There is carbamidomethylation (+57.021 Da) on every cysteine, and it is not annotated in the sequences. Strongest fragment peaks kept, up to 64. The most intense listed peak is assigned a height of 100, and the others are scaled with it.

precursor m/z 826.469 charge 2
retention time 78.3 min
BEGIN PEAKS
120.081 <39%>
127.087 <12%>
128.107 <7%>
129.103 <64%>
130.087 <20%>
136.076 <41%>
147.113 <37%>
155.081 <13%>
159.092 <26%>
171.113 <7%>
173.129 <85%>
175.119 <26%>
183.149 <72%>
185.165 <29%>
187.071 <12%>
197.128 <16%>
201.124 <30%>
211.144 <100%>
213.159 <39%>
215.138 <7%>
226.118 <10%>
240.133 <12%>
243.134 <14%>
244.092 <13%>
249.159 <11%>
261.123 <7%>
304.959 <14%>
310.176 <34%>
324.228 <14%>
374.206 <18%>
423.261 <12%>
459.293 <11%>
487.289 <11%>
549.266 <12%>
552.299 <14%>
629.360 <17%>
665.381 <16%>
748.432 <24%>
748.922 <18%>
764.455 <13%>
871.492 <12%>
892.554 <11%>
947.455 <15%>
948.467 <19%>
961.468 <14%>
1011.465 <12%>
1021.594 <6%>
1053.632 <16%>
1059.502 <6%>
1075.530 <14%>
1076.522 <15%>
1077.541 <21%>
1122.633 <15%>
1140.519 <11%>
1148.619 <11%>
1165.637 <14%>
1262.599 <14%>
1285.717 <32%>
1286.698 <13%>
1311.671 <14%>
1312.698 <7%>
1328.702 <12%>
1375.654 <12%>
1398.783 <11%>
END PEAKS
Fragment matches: no ion series assigned
Peptide: no peptide assigned
Precursor neutral mass: 1650.923 Da

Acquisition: This one is from Dreissena polymorpha. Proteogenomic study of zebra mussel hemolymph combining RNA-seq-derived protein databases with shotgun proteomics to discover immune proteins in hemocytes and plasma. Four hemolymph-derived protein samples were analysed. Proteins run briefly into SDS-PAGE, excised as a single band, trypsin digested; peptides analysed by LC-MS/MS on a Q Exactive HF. The digesting enzyme was trypsin.